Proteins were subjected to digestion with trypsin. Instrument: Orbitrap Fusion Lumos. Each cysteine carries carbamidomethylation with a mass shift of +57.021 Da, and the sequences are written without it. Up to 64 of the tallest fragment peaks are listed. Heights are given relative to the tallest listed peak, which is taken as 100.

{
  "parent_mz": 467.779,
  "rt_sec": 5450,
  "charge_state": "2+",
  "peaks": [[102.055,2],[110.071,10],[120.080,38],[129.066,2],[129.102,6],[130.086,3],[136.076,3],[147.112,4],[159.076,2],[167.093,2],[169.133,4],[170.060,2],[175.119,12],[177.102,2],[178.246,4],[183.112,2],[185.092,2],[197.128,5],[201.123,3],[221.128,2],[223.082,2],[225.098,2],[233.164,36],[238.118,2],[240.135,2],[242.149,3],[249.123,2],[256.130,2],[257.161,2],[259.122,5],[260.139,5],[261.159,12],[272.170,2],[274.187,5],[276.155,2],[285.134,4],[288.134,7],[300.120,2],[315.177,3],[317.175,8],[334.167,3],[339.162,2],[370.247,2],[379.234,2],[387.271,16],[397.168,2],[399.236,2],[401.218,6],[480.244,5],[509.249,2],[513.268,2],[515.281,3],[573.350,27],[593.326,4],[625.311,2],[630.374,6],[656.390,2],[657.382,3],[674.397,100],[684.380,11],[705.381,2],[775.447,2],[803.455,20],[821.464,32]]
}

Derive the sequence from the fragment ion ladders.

The precursor, m/z 467.779 with charge state 2+, has neutral mass 933.543 Da.

Here is the y series, read from the C-terminus and starting from water plus a proton (19.018):
y1 175.119: +156.101 = R
y2 274.187: +99.068 = V
y3 387.271: +113.084 = L/I
y4 573.350: +186.079 = W
y5 674.397: +101.047 = T
y6 821.464: +147.067 = F
Last y ion to MH+: 113.09 = L/I

Peptide matched to the spectrum: LFTWLVR, computed mass 933.544 Da. Note that the steps do not separate L from I.

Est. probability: 0.99
Fragment assignments: 120.080 (imm(F)); 175.119 (y1); 221.128 (FT-CO internal); 233.164 (a2); 249.123 (FT internal); 257.161 (y2-NH3); 260.139 (TW-CO internal); 261.159 (b2); 274.187 (y2); 288.134 (TW internal); 370.247 (y3-NH3); 387.271 (y3); 399.236 (WLV internal); 401.218 (TWL internal); 573.350 (y4); 656.390 (y5-H2O); 674.397 (y5); 803.455 (y6-H2O); 821.464 (y6)